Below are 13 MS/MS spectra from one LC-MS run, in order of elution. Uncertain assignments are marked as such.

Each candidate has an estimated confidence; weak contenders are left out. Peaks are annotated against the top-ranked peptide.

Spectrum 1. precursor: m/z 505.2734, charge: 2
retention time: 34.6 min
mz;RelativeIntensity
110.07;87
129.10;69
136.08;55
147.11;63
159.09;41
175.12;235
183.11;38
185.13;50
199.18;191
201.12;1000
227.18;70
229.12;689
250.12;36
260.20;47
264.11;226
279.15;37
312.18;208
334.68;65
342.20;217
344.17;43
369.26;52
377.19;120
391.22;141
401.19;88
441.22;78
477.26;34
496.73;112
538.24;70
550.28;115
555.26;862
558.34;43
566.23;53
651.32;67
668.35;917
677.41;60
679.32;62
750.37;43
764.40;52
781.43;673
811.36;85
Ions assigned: y1 = 175.12, y2 = 312.18, y3 = 441.22, y4 = 555.26, y5 = 668.35, y5++ = 334.68, y6 = 781.43, y6++ = 391.22, b2 = 229.12, b3 = 342.20, y4-NH3 = 538.24, y5-NH3 = 651.32, y6-NH3 = 764.40, a2 = 201.12, int(LL-CO) = 199.18, int(LL) = 227.18, immonium H = 110.07
Possible peptides: {"DLLINEHR": "fairly high, 90%"}
Modifications: none | Error: -3.0 ppm | Measured neutral mass: 1008.532 Da

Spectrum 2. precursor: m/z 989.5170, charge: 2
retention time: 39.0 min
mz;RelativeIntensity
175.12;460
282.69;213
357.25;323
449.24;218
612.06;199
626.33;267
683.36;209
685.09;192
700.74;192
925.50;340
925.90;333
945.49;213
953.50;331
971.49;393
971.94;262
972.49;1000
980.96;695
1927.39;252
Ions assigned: -
Possible peptides: no peptide assigned
Measured neutral mass: 1977.019 Da

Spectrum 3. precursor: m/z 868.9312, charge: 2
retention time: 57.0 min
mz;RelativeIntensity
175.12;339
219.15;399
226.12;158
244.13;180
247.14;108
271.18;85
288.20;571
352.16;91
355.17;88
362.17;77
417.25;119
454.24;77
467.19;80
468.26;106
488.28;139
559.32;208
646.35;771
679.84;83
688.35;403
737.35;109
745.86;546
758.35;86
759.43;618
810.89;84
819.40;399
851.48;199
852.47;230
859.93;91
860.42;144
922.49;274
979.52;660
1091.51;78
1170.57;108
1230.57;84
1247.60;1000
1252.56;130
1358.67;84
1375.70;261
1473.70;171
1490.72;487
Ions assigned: y1 = 175.12, y2 = 288.20, y5 = 646.35, y6 = 759.43, b10 = 1091.51, y2-NH3 = 271.18, y12-H2O = 1358.67, y12-H2O++ = 679.84, b7-NH3++ = 352.16, prec-H2O++ = 859.93, prec-NH3++ = 860.42
Possible peptides: {"KMTGSNTEEIDSRIR": "very low, 35%"}
Measured neutral mass: 1735.848 Da

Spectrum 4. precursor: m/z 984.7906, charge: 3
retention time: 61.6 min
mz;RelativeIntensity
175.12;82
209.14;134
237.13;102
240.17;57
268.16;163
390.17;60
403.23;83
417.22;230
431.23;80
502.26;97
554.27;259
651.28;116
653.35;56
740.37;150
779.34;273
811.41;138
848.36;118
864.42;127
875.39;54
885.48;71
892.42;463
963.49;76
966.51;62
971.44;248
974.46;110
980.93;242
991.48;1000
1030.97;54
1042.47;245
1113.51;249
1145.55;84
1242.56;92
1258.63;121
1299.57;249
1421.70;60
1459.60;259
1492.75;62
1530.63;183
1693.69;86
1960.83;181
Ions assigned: -
Possible peptides: no confident match
Measured neutral mass: 2951.350 Da

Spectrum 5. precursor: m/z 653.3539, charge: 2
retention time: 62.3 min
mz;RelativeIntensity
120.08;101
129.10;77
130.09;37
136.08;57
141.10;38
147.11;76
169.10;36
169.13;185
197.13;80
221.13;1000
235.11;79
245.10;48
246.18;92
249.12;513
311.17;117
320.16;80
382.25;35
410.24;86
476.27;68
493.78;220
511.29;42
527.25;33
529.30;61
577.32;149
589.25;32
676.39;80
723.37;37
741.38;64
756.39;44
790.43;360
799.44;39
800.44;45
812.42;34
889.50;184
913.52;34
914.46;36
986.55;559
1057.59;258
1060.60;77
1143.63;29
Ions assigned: -
Possible peptides: no confident match
Measured neutral mass: 1304.693 Da

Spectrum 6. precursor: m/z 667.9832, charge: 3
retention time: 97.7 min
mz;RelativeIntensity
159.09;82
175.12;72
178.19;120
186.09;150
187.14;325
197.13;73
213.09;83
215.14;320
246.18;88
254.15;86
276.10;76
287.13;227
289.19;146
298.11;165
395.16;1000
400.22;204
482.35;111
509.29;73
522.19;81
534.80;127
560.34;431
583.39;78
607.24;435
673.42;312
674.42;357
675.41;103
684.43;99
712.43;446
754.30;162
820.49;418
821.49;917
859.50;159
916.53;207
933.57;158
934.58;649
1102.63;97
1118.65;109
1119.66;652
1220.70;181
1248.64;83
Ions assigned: -
Possible peptides: not identified
Measured neutral mass: 2000.928 Da
Part of the spectrum fits: LTGQLFLGGSIVK (2+), giving b2 = 215.14, y2 = 246.18, b4 = 400.22, y6 = 560.34, y7 = 673.42, y8 = 820.49, y9 = 933.57

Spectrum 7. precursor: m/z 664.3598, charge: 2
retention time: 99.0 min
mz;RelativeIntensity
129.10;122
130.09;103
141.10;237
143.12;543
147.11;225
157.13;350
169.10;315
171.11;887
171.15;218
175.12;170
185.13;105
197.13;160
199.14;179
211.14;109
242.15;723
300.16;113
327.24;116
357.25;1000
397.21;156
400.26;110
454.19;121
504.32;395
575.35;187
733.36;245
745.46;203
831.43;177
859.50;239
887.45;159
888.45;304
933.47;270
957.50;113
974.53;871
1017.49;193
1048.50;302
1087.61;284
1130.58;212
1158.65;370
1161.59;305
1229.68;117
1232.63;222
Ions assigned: y1 = 175.12, y8 = 887.45, b2 = 199.14, a2 = 171.15
Possible peptides: {"VVLEGPAPWGFR": "low, 50%", "VPLKHELEM(+15.99)SK picked at isotope +1": "very low, 5%"}
Another sequence also explains some of the peaks.
Measured neutral mass: 1326.705 Da
Looks chimeric with: VAAIDNGLAFPLK (2+), giving y1 = 147.11, b2 = 171.11, b3 = 242.15, y3 = 357.25, y4 = 504.32, y5 = 575.35, y7 = 745.46, y8 = 859.50, y9 = 974.53, y10 = 1087.61, y11 = 1158.65

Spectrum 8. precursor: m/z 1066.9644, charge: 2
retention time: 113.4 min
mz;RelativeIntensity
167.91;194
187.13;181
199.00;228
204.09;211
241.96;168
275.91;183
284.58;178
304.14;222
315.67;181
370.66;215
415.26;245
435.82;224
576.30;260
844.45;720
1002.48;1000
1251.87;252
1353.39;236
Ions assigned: b5 = 576.30
Possible peptides: {"VFESINMDTNDMWLMMR": "very low, 25%"}
Measured neutral mass: 2131.914 Da

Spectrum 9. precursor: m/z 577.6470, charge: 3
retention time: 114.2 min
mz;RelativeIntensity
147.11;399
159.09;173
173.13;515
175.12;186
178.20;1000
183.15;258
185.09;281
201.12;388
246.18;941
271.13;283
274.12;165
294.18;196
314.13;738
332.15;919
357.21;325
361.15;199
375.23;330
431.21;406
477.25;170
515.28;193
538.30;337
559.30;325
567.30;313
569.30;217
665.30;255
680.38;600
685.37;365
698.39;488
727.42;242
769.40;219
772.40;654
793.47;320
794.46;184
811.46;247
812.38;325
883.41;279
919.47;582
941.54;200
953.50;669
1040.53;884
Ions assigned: -
Possible peptides: unknown
Measured neutral mass: 1729.919 Da

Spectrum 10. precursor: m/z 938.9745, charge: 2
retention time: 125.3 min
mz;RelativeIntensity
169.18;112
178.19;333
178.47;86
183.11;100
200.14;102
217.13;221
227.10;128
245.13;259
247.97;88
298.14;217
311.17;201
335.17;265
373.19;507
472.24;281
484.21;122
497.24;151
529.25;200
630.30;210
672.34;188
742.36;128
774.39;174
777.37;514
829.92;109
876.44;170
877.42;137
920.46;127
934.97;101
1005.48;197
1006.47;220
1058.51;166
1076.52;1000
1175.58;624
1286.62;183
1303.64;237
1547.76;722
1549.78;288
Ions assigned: -
Possible peptides: no peptide assigned
Measured neutral mass: 1875.934 Da

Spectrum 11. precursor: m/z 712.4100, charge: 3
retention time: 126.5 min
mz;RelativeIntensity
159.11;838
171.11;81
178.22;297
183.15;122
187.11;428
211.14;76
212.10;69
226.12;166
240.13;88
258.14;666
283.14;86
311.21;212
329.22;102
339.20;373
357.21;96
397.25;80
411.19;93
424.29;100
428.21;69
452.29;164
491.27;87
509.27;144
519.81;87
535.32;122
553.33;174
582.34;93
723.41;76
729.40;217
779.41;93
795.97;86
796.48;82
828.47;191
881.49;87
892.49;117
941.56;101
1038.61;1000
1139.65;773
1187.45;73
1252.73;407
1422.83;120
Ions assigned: -
Possible peptides: no confident match
Measured neutral mass: 2134.208 Da

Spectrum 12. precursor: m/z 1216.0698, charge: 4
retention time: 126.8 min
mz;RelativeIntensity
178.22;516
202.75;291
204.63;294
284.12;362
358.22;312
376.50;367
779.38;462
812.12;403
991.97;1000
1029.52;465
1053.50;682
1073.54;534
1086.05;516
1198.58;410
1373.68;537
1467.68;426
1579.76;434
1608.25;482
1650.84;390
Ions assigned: -
Possible peptides: no confident match
Measured neutral mass: 4860.250 Da

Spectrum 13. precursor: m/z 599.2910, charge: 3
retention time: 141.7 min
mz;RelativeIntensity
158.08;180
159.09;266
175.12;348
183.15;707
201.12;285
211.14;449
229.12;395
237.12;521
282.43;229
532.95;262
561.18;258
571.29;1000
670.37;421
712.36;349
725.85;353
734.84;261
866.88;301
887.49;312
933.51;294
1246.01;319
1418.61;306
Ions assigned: -
Possible peptides: no peptide assigned
Measured neutral mass: 1794.851 Da

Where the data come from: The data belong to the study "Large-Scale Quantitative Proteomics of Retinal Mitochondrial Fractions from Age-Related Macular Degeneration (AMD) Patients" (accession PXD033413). Source species: Homo sapiens. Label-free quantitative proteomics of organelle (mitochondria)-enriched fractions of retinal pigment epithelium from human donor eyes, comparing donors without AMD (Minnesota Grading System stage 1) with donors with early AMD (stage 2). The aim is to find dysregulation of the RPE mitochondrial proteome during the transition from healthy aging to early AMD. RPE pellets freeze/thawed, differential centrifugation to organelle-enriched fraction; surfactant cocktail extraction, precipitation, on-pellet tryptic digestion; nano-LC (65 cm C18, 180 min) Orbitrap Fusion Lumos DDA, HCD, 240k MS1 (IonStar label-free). Sample details: material: retinal pigment epithelium, organelle-enriched fraction; clinical group: early AMD (Minnesota Grading System stage 2). The peptides result from digestion with trypsin. Instrument: Orbitrap Fusion Lumos.